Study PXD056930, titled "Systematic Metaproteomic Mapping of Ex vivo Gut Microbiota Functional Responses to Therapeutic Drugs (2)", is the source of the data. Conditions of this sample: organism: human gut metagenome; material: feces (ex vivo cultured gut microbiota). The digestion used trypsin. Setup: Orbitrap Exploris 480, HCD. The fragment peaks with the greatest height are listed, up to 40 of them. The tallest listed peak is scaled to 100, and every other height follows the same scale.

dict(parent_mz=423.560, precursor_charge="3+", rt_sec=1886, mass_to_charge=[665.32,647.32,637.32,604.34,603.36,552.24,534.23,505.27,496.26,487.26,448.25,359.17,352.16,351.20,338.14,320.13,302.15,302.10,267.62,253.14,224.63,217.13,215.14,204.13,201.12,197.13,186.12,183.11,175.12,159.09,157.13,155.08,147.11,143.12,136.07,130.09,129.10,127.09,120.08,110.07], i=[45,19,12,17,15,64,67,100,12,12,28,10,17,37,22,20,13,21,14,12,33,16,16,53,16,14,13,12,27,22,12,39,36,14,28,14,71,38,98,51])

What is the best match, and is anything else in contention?
EAHVDLVGPFGK - 99%

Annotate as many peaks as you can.
110.07: imm H; 120.08: imm F; 127.09: int GP-28; 129.10: y1-18; 130.09: y1-17; 147.11: y1; 155.08: int GP; 186.12: y2-18; 204.13: y2; 224.63: y4^2; 253.14: y5^2; 267.62: b5-18^2; 302.15: int GPF; 320.13: b3-18; 338.14: b3; 351.20: y3; 352.16: int HVD; 359.17: int GPFG; 448.25: y4; 505.27: y5; 534.23: b5-18; 552.24: b5; 604.34: y6; 637.32: a6; 647.32: b6-18; 665.32: b6

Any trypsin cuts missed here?
None present.